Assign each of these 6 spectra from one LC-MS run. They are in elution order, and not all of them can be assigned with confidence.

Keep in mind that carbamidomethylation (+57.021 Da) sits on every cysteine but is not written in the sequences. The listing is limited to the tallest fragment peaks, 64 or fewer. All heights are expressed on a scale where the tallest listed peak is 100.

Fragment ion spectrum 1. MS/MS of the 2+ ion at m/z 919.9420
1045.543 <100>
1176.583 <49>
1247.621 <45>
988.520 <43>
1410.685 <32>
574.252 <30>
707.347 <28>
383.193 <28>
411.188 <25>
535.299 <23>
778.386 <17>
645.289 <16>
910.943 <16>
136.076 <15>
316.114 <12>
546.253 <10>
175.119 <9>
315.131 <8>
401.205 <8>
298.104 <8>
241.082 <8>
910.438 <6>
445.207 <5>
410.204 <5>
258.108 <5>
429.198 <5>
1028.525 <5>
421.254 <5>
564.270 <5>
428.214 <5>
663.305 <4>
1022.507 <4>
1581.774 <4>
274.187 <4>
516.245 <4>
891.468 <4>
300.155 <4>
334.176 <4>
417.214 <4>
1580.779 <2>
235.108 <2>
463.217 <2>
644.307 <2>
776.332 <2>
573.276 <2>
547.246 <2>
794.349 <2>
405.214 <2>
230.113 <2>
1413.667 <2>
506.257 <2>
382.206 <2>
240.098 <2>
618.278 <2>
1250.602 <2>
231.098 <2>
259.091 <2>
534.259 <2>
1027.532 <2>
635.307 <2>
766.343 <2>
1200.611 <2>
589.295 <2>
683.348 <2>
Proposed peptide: Q[Deamidated]EGLYAMGPLAGDNFVR
Probability correct: 90%
Could also be: QEGLYAMGPLAGDNFVR picked at isotope +1 10%
Deamidation and a 13C precursor both add about 1 Da.
Precursor error: +1.4 ppm
Bonds covered: 14 of 16
Protein's organism: Homo sapiens
Order not shown by the fragments: Q1-E2, G12-D13
Fragment annotation for the first candidate:
1045.543 <100> = y10+
1176.583 <49> = y11+
1247.621 <45> = y12+
988.520 <43> = y9+
1410.685 <32> = y13+
574.252 <30> = b5-H2O+
707.347 <28> = y6+
383.193 <28> = unknown
411.188 <25> = b4-H2O+
535.299 <23> = y4+
778.386 <17> = y7+
645.289 <16> = b6-H2O+
910.943 <16> = p-H2O++
136.076 <15> = imm. Y
316.114 <12> = b3+
546.253 <10> = unknown
175.119 <9> = y1+
315.131 <8> = unknown
401.205 <8> = a4+
298.104 <8> = b3-H2O+
241.082 <8> = b2-H2O+
910.438 <6> = unknown
445.207 <5> = unknown
410.204 <5> = unknown
258.108 <5> = unknown
429.198 <5> = b4+
1028.525 <5> = y10-NH3+
421.254 <5> = y3+
564.270 <5> = unknown
428.214 <5> = unknown
663.305 <4> = b6+
1022.507 <4> = unknown
1581.774 <4> = y15+ isotope
274.187 <4> = y2+
516.245 <4> = unknown
891.468 <4> = y8+
300.155 <4> = internal EGL
334.176 <4> = internal GLY
417.214 <4> = unknown
1580.779 <2> = y15+
235.108 <2> = internal YA
463.217 <2> = internal EGLY
644.307 <2> = unknown
776.332 <2> = b7-H2O+
573.276 <2> = unknown
547.246 <2> = unknown
794.349 <2> = unknown
405.214 <2> = internal GLYA
230.113 <2> = unknown
1413.667 <2> = unknown
506.257 <2> = unknown
382.206 <2> = unknown
240.098 <2> = unknown
618.278 <2> = unknown
1250.602 <2> = unknown
231.098 <2> = a2+
259.091 <2> = b2+
534.259 <2> = unknown
1027.532 <2> = y10-H2O+
635.307 <2> = a6+
766.343 <2> = unknown
1200.611 <2> = unknown
589.295 <2> = unknown
683.348 <2> = unknown

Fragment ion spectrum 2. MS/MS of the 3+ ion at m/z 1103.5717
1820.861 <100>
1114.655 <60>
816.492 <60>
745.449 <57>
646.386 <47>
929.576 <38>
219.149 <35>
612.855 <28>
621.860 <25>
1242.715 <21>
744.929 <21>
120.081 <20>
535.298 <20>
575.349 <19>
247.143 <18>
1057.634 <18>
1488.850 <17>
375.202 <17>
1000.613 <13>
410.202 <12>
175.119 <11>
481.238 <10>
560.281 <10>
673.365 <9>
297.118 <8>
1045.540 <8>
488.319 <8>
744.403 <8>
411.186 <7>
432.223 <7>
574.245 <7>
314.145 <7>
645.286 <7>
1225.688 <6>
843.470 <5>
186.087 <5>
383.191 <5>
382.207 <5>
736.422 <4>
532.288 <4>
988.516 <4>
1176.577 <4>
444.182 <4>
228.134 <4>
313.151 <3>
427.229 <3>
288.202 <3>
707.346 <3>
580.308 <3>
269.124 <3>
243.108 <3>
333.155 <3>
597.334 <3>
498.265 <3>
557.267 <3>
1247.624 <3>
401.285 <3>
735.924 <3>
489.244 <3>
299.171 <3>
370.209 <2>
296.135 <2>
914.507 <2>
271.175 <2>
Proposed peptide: QEGLYAMGPLAGDNFVR[Deamidated]FVQGGALAVASSLLR
Probability correct: 35%
Could also be: QEGLYAMGPLAGDN[Deamidated]FVRFVQGGALAVASSLLR 35%; QEGLYAMGPLAGDNFVRFVQGGALAVASSLLR picked at isotope +1 20%
Protein's organism: Homo sapiens
Fragment annotation for the first candidate:
1820.861 <100> = b17+
1114.655 <60> = y12+
816.492 <60> = y8+
745.449 <57> = y7+
646.386 <47> = y6+
929.576 <38> = y9+
219.149 <35> = internal FV-CO
612.855 <28> = y13-H2O++
621.860 <25> = y13++
1242.715 <21> = y13+
744.929 <21> = y15++
120.081 <20> = imm. F
535.298 <20> = unknown
575.349 <19> = y5+
247.143 <18> = internal FV
1057.634 <18> = y11+
1488.850 <17> = y15+
375.202 <17> = internal FVQ
1000.613 <13> = y10+
410.202 <12> = b4-H2O+
175.119 <11> = y1+
481.238 <10> = unknown
560.281 <10> = unknown
673.365 <9> = unknown
297.118 <8> = b3-H2O+
1045.540 <8> = unknown
488.319 <8> = y4+
744.403 <8> = unknown
411.186 <7> = b4-NH3+
432.223 <7> = internal FVQG
574.245 <7> = b5-NH3+
314.145 <7> = internal QGGA
645.286 <7> = b6-NH3+
1225.688 <6> = y13-NH3+
843.470 <5> = unknown
186.087 <5> = internal QG
383.191 <5> = unknown
382.207 <5> = unknown
736.422 <4> = y15-NH3++
532.288 <4> = internal R[Deamidated]FVQ
988.516 <4> = unknown
1176.577 <4> = unknown
444.182 <4> = unknown
228.134 <4> = internal VQ
313.151 <3> = unknown
427.229 <3> = unknown
288.202 <3> = y2+
707.346 <3> = unknown
580.308 <3> = unknown
269.124 <3> = unknown
243.108 <3> = internal QGG
333.155 <3> = unknown
597.334 <3> = unknown
498.265 <3> = unknown
557.267 <3> = unknown
1247.624 <3> = unknown
401.285 <3> = y3+
735.924 <3> = y15-H2O++
489.244 <3> = unknown
299.171 <3> = internal GGAL
370.209 <2> = unknown
296.135 <2> = unknown
914.507 <2> = unknown
271.175 <2> = y2-NH3+

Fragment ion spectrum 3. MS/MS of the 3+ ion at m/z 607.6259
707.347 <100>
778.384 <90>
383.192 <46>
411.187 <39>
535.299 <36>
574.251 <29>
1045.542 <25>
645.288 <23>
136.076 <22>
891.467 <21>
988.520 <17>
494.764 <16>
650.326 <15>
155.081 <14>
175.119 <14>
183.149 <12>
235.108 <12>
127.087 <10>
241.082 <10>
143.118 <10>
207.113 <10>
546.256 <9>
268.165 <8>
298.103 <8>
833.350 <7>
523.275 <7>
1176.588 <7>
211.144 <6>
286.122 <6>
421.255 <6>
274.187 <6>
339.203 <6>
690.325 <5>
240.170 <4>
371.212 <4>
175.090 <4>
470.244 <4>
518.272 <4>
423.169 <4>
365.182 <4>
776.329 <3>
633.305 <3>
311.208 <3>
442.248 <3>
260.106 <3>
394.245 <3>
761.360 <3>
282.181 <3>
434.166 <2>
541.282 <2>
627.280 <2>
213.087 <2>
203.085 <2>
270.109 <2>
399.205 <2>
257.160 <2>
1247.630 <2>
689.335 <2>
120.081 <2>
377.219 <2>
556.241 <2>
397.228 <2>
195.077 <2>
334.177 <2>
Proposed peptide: [Gln->pyro-Glu]-QEGLYAMGPLAGDNFVR
Probability correct: 99%
Could also be: none
Precursor error: -0.2 ppm
Bonds covered: 15 of 16
Protein's organism: Homo sapiens
Order not shown by the fragments: Q1-E2
Fragment annotation:
707.347 <100> = y6+
778.384 <90> = y7+
383.192 <46> = a4+
411.187 <39> = b4+
535.299 <36> = y4+
574.251 <29> = b5+
1045.542 <25> = y10+
645.288 <23> = b6+
136.076 <22> = imm. Y
891.467 <21> = y8+
988.520 <17> = y9+
494.764 <16> = y9++
650.326 <15> = y5+
155.081 <14> = internal GP
175.119 <14> = y1+
183.149 <12> = internal PL-CO
235.108 <12> = internal YA
127.087 <10> = internal GP-CO
241.082 <10> = b2+
143.118 <10> = unknown
207.113 <10> = internal YA-CO
546.256 <9> = a5+
268.165 <8> = internal GPL
298.103 <8> = b3+
833.350 <7> = b8+
523.275 <7> = y10++
1176.588 <7> = y11+
211.144 <6> = internal PL
286.122 <6> = internal MGP
421.255 <6> = y3+
274.187 <6> = y2+
339.203 <6> = internal GPLA
690.325 <5> = y6-NH3+
240.170 <4> = unknown
371.212 <4> = unknown
175.090 <4> = internal AM-CO
470.244 <4> = unknown
518.272 <4> = y4-NH3+
423.169 <4> = internal YAMG
365.182 <4> = unknown
776.329 <3> = b7+
633.305 <3> = y5-NH3+
311.208 <3> = unknown
442.248 <3> = unknown
260.106 <3> = internal AMG
394.245 <3> = unknown
761.360 <3> = y7-NH3+
282.181 <3> = internal PLA
434.166 <2> = internal GDNF
541.282 <2> = unknown
627.280 <2> = b6-H2O+
213.087 <2> = a2+
203.085 <2> = internal AM
270.109 <2> = a3+
399.205 <2> = internal MGPL
257.160 <2> = y2-NH3+
1247.630 <2> = y12+
689.335 <2> = y6-H2O+
120.081 <2> = imm. F
377.219 <2> = unknown
556.241 <2> = b5-H2O+
397.228 <2> = unknown
195.077 <2> = unknown
334.177 <2> = internal GLY

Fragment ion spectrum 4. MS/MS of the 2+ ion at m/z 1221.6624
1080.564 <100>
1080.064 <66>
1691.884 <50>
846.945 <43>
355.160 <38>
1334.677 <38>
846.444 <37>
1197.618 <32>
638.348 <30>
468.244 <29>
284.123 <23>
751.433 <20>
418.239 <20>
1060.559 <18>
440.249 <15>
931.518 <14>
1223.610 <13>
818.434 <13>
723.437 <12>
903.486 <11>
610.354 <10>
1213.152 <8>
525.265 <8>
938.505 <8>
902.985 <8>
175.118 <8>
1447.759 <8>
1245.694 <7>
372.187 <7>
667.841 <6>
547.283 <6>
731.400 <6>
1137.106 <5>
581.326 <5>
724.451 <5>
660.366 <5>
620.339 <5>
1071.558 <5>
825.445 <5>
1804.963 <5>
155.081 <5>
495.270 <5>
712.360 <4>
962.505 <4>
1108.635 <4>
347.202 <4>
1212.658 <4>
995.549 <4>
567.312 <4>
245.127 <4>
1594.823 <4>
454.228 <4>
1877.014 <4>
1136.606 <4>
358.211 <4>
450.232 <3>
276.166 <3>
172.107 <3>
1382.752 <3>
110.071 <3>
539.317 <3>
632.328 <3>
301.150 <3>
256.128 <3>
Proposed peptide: LGIPGEALPFIHHELSALEAATR
Probability correct: 99%
Could also be: none
Precursor error: +1.5 ppm
Bonds covered: 19 of 22
Protein's organism: Homo sapiens
Order not shown by the fragments: L1-G2, P4-E6
Fragment annotation:
1080.564 <100> = y20++ isotope
1080.064 <66> = y20++
1691.884 <50> = y15+
846.945 <43> = y15++ isotope
355.160 <38> = internal PGEA
1334.677 <38> = y12+
846.444 <37> = y15++
1197.618 <32> = y11+
638.348 <30> = b7+
468.244 <29> = internal PGEAL
284.123 <23> = internal PGE
751.433 <20> = b8+
418.239 <20> = y4+
1060.559 <18> = y10+
440.249 <15> = unknown
931.518 <14> = y9+
1223.610 <13> = unknown
818.434 <13> = y8+
723.437 <12> = a8+
903.486 <11> = y16++ isotope
610.354 <10> = a7+
1213.152 <8> = p-NH3++
525.265 <8> = unknown
938.505 <8> = y17++
902.985 <8> = y16++
175.118 <8> = y1+
1447.759 <8> = y13+
1245.694 <7> = b12+
372.187 <7> = unknown
667.841 <6> = y12++
547.283 <6> = y5+
731.400 <6> = y7+
1137.106 <5> = y21++ isotope
581.326 <5> = unknown
724.451 <5> = unknown
660.366 <5> = y6+
620.339 <5> = b7-H2O+
1071.558 <5> = y20-NH3++
825.445 <5> = unknown
1804.963 <5> = y16+
155.081 <5> = internal PG
495.270 <5> = internal PFIH
712.360 <4> = unknown
962.505 <4> = unknown
1108.635 <4> = b11+
347.202 <4> = y3+
1212.658 <4> = p-H2O++
995.549 <4> = b10+
567.312 <4> = b6+
245.127 <4> = internal PF
1594.823 <4> = y14+
454.228 <4> = unknown
1877.014 <4> = unknown
1136.606 <4> = y21++
358.211 <4> = internal LPF
450.232 <3> = unknown
276.166 <3> = y2+
172.107 <3> = unknown
1382.752 <3> = b13+
110.071 <3> = imm. H
539.317 <3> = a6+
632.328 <3> = internal PFIHH
301.150 <3> = unknown
256.128 <3> = unknown

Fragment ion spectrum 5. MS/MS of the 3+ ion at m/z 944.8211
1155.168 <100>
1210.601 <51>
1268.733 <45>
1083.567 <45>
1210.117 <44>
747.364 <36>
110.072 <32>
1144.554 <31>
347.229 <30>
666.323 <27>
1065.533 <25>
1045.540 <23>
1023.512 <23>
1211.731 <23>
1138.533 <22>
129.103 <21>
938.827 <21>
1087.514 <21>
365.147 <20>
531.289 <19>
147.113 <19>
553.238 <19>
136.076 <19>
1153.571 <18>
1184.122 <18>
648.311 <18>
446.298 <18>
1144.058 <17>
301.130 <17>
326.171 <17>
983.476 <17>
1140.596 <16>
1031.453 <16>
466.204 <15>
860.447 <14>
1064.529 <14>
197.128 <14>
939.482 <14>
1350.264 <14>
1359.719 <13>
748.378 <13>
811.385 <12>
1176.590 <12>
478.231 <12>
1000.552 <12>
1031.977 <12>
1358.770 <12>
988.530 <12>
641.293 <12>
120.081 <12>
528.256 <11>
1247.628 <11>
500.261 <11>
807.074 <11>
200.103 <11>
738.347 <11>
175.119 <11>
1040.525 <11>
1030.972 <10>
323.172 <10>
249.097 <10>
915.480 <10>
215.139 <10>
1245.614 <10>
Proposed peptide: AQEHSLPNFAGGQHFFEYLLVVSLK picked at isotope +1
Probability correct: 85%
Could also be: something unlisted 15%
Bonds covered: 11 of 24
Protein's organism: Homo sapiens
Order not shown by the fragments: A1-Q2, E3-H4, P7-F15, F16-Y18, S23-L24
Fragment annotation:
1155.168 <100> = unknown
1210.601 <51> = unknown
1268.733 <45> = unknown
1083.567 <45> = y19++
1210.117 <44> = unknown
747.364 <36> = unknown
110.072 <32> = imm. H
1144.554 <31> = b20++ isotope
347.229 <30> = y3+
666.323 <27> = b6+
1065.533 <25> = unknown
1045.540 <23> = unknown
1023.512 <23> = unknown
1211.731 <23> = unknown
1138.533 <22> = unknown
129.103 <21> = y1-H2O+
938.827 <21> = p-NH3+++
1087.514 <21> = b19++
365.147 <20> = unknown
531.289 <19> = unknown
147.113 <19> = y1+
553.238 <19> = b5+
136.076 <19> = imm. Y
1153.571 <18> = unknown
1184.122 <18> = unknown
648.311 <18> = b6-H2O+
446.298 <18> = y4+
1144.058 <17> = b20++
301.130 <17> = unknown
326.171 <17> = unknown
983.476 <17> = unknown
1140.596 <16> = unknown
1031.453 <16> = unknown
466.204 <15> = b4+
860.447 <14> = y15-NH3++
1064.529 <14> = unknown
197.128 <14> = unknown
939.482 <14> = unknown
1350.264 <14> = unknown
1359.719 <13> = unknown
748.378 <13> = unknown
811.385 <12> = b15++
1176.590 <12> = unknown
478.231 <12> = unknown
1000.552 <12> = unknown
1031.977 <12> = unknown
1358.770 <12> = unknown
988.530 <12> = unknown
641.293 <12> = unknown
120.081 <12> = imm. F
528.256 <11> = unknown
1247.628 <11> = unknown
500.261 <11> = unknown
807.074 <11> = unknown
200.103 <11> = b2+
738.347 <11> = unknown
175.119 <11> = unknown
1040.525 <11> = unknown
1030.972 <10> = b18++
323.172 <10> = unknown
249.097 <10> = unknown
915.480 <10> = unknown
215.139 <10> = y4-NH3++
1245.614 <10> = unknown

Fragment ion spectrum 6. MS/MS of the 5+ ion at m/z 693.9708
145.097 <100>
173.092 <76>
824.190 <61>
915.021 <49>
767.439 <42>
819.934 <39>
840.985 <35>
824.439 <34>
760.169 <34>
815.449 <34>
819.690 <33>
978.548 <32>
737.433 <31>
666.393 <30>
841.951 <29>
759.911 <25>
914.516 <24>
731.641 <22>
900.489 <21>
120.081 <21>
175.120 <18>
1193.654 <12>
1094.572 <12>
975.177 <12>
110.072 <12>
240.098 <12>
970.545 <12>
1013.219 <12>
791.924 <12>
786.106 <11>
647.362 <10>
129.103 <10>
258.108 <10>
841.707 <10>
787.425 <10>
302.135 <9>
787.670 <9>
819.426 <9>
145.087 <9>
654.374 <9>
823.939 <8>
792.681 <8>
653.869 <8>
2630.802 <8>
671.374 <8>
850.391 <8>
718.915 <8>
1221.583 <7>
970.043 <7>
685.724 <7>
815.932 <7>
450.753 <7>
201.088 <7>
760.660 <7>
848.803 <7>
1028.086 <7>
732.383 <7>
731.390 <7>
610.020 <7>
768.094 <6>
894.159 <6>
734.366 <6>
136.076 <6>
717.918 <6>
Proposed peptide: TAEQINEHVSGPFVQFFVKIVGHYASYIKR picked at isotope +1
Probability correct: 90%
Could also be: none
Bonds covered: 16 of 29
Protein's organism: Homo sapiens
Order not shown by the fragments: T1-A2, Q4-S10, G11-F13, G22-H23, S26-K29
Fragment annotation:
145.097 <100> = a2+
173.092 <76> = b2+
824.190 <61> = unknown
915.021 <49> = y15++ isotope
767.439 <42> = y13++
819.934 <39> = unknown
840.985 <35> = y14++
824.439 <34> = unknown
760.169 <34> = unknown
815.449 <34> = unknown
819.690 <33> = unknown
978.548 <32> = y16++
737.433 <31> = y6+
666.393 <30> = y5+
841.951 <29> = unknown
759.911 <25> = unknown
914.516 <24> = y15++
731.641 <22> = unknown
900.489 <21> = y7+
120.081 <21> = imm. F
175.120 <18> = y1+
1193.654 <12> = y10+
1094.572 <12> = y9+
975.177 <12> = unknown
110.072 <12> = imm. H
240.098 <12> = internal EQ-H2O
970.545 <12> = y16-NH3++ isotope
1013.219 <12> = unknown
791.924 <12> = unknown
786.106 <11> = y20+++
647.362 <10> = unknown
129.103 <10> = unknown
258.108 <10> = internal EQ
841.707 <10> = unknown
787.425 <10> = unknown
302.135 <9> = b3+
787.670 <9> = unknown
819.426 <9> = unknown
145.087 <9> = unknown
654.374 <9> = y11++ isotope
823.939 <8> = unknown
792.681 <8> = unknown
653.869 <8> = y11++
2630.802 <8> = unknown
671.374 <8> = unknown
850.391 <8> = unknown
718.915 <8> = unknown
1221.583 <7> = unknown
970.043 <7> = y16-NH3++
685.724 <7> = y17+++
815.932 <7> = unknown
450.753 <7> = y7++
201.088 <7> = internal AE
760.660 <7> = unknown
848.803 <7> = unknown
1028.086 <7> = y17++
732.383 <7> = unknown
731.390 <7> = unknown
610.020 <7> = y15+++
768.094 <6> = unknown
894.159 <6> = unknown
734.366 <6> = unknown
136.076 <6> = imm. Y
717.918 <6> = y12++

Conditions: The specimen is from Homo sapiens. Proteolysis was carried out with trypsin. The fragmentation method was HCD.